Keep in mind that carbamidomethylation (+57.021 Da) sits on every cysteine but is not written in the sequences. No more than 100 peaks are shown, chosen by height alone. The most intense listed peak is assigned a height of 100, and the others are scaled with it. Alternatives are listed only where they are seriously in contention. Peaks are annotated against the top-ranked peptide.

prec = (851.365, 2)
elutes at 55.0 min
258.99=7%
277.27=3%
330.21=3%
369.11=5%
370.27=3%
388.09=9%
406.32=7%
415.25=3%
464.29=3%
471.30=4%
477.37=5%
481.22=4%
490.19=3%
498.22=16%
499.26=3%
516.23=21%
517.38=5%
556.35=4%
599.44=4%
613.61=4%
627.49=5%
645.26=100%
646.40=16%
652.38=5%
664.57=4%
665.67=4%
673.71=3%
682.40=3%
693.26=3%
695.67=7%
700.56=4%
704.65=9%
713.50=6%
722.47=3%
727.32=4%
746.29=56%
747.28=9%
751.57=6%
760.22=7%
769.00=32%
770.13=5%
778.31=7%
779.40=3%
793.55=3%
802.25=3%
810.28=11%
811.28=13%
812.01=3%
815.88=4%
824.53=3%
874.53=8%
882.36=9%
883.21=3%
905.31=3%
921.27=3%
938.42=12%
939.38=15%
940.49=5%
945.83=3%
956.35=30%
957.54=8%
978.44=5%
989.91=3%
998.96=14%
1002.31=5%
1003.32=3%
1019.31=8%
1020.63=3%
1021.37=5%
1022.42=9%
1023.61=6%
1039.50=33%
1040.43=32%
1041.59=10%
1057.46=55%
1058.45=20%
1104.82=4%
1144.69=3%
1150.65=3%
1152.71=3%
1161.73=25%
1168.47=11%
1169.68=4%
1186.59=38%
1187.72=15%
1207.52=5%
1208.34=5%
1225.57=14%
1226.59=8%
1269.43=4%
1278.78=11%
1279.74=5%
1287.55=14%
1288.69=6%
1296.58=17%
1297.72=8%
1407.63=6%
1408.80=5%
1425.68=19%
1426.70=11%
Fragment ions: 645.26 = y6, 746.29 = y7, 874.53 = y8, 1186.59 = y12, 1287.55 = y13, 415.25 = b4, 516.23 = b5, 956.35 = b10, 1057.46 = b11, 1225.57 = b13, 1296.58 = b14, 1425.68 = b15, 388.09 = y3-H2O, 1168.47 = y12-H2O, 498.22 = b5-H2O, 682.40 = b7-H2O, 810.28 = b9-H2O, 811.28 = b9-NH3, 938.42 = b10-H2O, 939.38 = b10-NH3, 1039.50 = b11-H2O, 1207.52 = b13-H2O, 1407.63 = b15-H2O, 517.38 = b5 iso1, 646.40 = y6 iso1, 747.28 = y7 iso1, 940.49 = b10-NH3 iso1, 957.54 = b10 iso1, 1058.45 = b11 iso1, 1187.72 = y12 iso1, 1226.59 = b13 iso1, 1288.69 = y13 iso1, 1297.72 = b14 iso1, 1408.80 = b15-H2O iso1, 1426.70 = b15 iso1
Top candidate: NEGNTPSGAQTPAAEEE
Posterior probability: 0.99
Molecular formula: C67H104N20O32; Theoretical neutral mass: 1700.7126 Da; Bonds covered: 8 of 16; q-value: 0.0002; From protein: Ribosome-associated protein oga1 (oga1, O42914); Location: 156-172; Precursor neutral mass: 1700.715 Da; Order not fixed by the main ion series: N1-N4, P6-A9, P12-A13

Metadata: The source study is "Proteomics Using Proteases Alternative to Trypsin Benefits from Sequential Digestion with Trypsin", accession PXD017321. The sample originates from Schizosaccharomyces pombe OY26. Conditions of this sample: strain: oy26; material: whole cell lysate; extract: in-gel digest with GluC. Proteolytic enzyme: Glu-C. Acquisition details: instrument LTQ Orbitrap Elite, fragmentation CID. Fragment m/z values are accurate only to about 0.5.